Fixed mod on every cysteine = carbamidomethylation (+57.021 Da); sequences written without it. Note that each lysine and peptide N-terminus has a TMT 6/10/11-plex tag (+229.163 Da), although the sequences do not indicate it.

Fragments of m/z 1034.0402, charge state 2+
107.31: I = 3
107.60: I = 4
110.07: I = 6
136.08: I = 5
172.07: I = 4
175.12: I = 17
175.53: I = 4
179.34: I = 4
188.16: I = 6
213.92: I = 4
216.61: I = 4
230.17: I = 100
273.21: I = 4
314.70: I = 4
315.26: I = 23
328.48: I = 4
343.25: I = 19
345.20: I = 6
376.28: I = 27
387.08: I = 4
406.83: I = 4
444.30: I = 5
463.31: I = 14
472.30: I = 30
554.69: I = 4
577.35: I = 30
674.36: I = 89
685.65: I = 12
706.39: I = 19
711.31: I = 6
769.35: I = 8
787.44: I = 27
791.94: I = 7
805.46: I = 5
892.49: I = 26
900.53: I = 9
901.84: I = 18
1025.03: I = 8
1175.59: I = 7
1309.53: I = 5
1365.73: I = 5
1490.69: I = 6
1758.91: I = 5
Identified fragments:
mz,ion
376.28,y1
463.31,y2
577.35,y4
706.39,y5
805.46,y6
892.49,y7
343.25,b1
472.30,b2
674.36,b4
787.44,b5
900.53,b6
1175.59,b8
315.26,a1
444.30,a2
1025.03,prec-H2O(2+)
230.17,tag ion
Likeliest peptide: LESDILCDSVEGGSK - firm, 99%
PTMs: only the fixed ones
Calculated mass: 2066.0607 Da
Explained intensity: 73%
Bonds covered: 11 of 14
Organism: Mus musculus
Neutral mass: 2066.066 Da
Peptide ends: one end was not made by the enzyme

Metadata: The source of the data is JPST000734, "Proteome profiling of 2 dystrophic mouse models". The sample derives from Mus musculus. The sample: strain: C57BL/6 background; material: tibialis anterior muscle; health: mixed: healthy and Duchenne muscular dystrophy models; time: 80 weeks of age; multiplexed genotypes: wild type, mdx, mdx52 (3 mice each); fraction: IEF fraction 10. Enzyme used for proteolysis: trypsin. Spectra from Q Exactive, fragmentation method HCD.